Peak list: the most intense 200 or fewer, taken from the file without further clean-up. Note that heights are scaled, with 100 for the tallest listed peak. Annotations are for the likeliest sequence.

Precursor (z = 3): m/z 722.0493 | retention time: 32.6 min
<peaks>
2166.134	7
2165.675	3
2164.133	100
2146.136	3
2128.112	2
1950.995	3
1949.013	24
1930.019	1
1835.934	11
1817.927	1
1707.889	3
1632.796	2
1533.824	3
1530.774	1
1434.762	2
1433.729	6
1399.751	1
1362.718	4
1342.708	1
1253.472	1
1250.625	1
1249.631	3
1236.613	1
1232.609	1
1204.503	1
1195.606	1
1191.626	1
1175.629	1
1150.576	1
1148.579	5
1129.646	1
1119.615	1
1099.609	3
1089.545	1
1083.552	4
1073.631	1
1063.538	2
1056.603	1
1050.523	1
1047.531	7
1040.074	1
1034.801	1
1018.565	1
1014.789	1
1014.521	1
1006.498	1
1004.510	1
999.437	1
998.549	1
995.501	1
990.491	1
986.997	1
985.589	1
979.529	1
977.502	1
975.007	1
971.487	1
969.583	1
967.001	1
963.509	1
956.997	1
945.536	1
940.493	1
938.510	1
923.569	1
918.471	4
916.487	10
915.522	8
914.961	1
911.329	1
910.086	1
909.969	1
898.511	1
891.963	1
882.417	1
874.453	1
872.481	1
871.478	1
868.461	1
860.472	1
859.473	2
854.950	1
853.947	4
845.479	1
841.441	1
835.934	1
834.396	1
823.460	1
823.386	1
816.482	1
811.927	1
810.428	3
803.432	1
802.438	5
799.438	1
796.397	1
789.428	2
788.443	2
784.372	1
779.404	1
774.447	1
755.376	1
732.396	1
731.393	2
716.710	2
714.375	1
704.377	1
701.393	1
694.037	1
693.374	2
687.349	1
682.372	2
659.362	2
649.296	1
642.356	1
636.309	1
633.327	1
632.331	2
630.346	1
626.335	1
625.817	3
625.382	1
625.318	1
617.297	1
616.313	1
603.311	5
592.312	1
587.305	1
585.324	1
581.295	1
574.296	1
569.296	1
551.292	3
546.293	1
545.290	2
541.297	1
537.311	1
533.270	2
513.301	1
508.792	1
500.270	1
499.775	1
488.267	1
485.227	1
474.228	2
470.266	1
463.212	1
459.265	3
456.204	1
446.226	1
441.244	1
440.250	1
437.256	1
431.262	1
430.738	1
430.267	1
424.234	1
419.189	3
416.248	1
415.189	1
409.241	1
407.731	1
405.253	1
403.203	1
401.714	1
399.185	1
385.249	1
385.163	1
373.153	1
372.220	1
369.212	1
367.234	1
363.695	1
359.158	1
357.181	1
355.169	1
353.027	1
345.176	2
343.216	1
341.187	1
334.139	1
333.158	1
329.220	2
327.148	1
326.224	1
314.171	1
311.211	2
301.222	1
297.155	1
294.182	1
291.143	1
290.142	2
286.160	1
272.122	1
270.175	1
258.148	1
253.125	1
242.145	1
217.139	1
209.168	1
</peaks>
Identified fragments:
precursor: 2164.13
y18: 1949.01
y17: 1835.93
y8: 916.49
b9: 915.52
y9: 1047.53
y13: 1433.73
y10: 1148.58
y5: 603.31
b8: 802.44
y12: 1362.72
y16++: 853.95
y17++: 918.47
b11-H2O: 1099.61
y15++: 810.43
y11: 1249.63
y3: 419.19
b6: 632.33
y2: 290.14
b3-H2O: 311.21
internal SSVA: 345.18
y6: 788.44
y7: 859.47
b3: 329.22
b5: 545.29
b7: 731.39
b4-H2O: 440.25
y11++: 625.32
b5 iso1: 546.29
b10++: 508.79
y17-H2O: 1817.93
b8++: 401.71
b7-NH3: 714.38
y2 iso1: 291.14
b10-NH3++: 500.27
b7 iso1: 732.40
y11 iso1: 1250.63
y17-NH3++: 909.97
b10-H2O: 998.55
b9-NH3: 898.51
y7 iso1: 860.47
b12-NH3++: 616.31
b10-H2O++: 499.78
b4-NH3: 441.24
internal SVA: 258.15
y11-NH3: 1232.61
internal VAIT: 385.25
b19++: 995.50
b19-NH3++: 987.00
a3: 301.22
internal AIE: 314.17
y18++: 975.01
Match: SKLESSVAITTMGAK[+57.0215]AIEDR
How sure: likely
Precursor neutral mass: 2163.126 Da

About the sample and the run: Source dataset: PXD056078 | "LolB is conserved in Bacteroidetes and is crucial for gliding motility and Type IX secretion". The sample originates from Flavobacterium johnsoniae. The digesting enzyme was trypsin. The mass spectrometer used for acquisition was timsTOF Pro.